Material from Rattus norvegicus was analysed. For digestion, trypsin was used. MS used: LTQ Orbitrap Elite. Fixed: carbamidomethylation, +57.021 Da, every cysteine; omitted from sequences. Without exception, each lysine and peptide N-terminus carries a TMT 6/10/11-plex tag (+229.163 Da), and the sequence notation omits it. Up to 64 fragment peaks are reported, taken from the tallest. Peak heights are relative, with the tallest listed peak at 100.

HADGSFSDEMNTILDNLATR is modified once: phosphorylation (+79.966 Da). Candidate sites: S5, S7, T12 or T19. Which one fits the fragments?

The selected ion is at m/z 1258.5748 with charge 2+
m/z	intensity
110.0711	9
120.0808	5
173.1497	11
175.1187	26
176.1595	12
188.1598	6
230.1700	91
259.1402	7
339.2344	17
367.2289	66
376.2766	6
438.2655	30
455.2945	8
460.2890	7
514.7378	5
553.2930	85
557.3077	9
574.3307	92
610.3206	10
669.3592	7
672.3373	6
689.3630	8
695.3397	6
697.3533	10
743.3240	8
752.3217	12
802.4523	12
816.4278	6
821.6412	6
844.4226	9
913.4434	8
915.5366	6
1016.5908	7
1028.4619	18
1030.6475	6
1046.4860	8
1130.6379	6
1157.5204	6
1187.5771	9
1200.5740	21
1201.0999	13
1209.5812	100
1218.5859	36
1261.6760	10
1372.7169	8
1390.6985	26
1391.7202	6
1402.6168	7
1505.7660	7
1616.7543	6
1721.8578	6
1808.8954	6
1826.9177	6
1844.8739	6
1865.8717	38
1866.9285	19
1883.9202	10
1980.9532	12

HADGSFS(+79.97)DEMNTILDNLATR, with S7 as the site. Agreement with b5 at 697.3533 and b6 at 844.4226 is found for S7 but not for S5. Placement on S7 fits y11 at 1261.6760, y12 at 1390.6985 and y13 at 1505.7660; placement on T12 does not. The site that agrees with y5 at 574.3307, y7 at 802.4523 and y12 at 1390.6985 is S7 and not T19.

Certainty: very high
Peak labels: 110.0711 [H immonium] | 120.0808 [F immonium] | 175.1187 [y1] | 230.1700 [cleaved tag] | 259.1402 [y2-NH3] | 339.2344 [a1] | 367.2289 [b1] | 438.2655 [b2] | 460.2890 [y4] | 553.2930 [b3] | 557.3077 [y5-NH3] | 574.3307 [y5] | 610.3206 [b4] | 669.3592 [a5] | 672.3373 [y6-NH3] | 689.3630 [y6] | 697.3533 [b5] | 752.3217 [b12-H3PO4^2] | 802.4523 [y7] | 816.4278 [a6] | 844.4226 [b6] | 913.4434 [b7-H3PO4] | 915.5366 [y8] | 1016.5908 [y9] | 1028.4619 [b8-H3PO4] | 1130.6379 [y10] | 1157.5204 [b9-H3PO4] | 1209.5812 [prec-H3PO4^2] | 1261.6760 [y11] | 1372.7169 [y12-H2O] | 1390.6985 [y12] | 1402.6168 [b11-H3PO4] | 1505.7660 [y13] | 1616.7543 [b13-H3PO4] | 1721.8578 [y15-H3PO4] | 1808.8954 [y16-H3PO4] | 1844.8739 [b15-H3PO4] | 1865.8717 [y17-H3PO4]